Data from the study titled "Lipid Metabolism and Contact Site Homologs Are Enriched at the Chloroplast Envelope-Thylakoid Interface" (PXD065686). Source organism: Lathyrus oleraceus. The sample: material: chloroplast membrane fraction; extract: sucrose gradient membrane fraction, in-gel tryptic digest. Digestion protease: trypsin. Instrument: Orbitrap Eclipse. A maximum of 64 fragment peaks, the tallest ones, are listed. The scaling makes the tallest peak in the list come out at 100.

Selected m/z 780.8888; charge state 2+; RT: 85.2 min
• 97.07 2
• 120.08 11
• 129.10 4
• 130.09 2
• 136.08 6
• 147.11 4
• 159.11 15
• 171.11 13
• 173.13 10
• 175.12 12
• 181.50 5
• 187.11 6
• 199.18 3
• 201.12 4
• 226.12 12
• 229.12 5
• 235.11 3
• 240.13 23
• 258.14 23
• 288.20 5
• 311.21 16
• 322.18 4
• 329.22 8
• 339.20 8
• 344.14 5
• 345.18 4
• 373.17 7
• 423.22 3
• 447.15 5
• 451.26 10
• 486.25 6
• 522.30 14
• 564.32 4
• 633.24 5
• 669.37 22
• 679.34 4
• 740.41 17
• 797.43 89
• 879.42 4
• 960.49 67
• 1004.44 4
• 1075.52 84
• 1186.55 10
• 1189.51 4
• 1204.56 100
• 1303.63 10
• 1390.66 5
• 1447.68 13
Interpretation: IGSVEDYGAFAYLR
Estimated probability: 0.99
Could also be: none
Modifications: none
Chemical formula: C72H105N17O22
Precursor error: +0.7 ppm
Intensity explained: 84%
Bonds covered: 13 of 13
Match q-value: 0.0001
Protein: S1 motif domain-containing protein (KIW84_052914, A0A9D4WRB1)
Observed mass: 1559.763 Da
Stretches of unproven order: none
Peak labels:
175.12 → y(1)
288.20 → y(2)
451.26 → y(3)
522.30 → y(4)
669.37 → y(5)
740.41 → y(6)
797.43 → y(7)
960.49 → y(8)
1075.52 → y(9)
1204.56 → y(10)
1303.63 → y(11)
1390.66 → y(12)
1447.68 → y(13)
171.11 → b(2)
258.14 → b(3)
486.25 → b(5)
1186.55 → y(10)-H2O
240.13 → b(3)-H2O
339.20 → b(4)-H2O
159.11 → internal-SV-CO
187.11 → internal-SV
201.12 → internal-VE-CO
229.12 → internal-VE
344.14 → internal-VED
373.17 → internal-GSVE
120.08 → Imm-F
136.08 → Imm-Y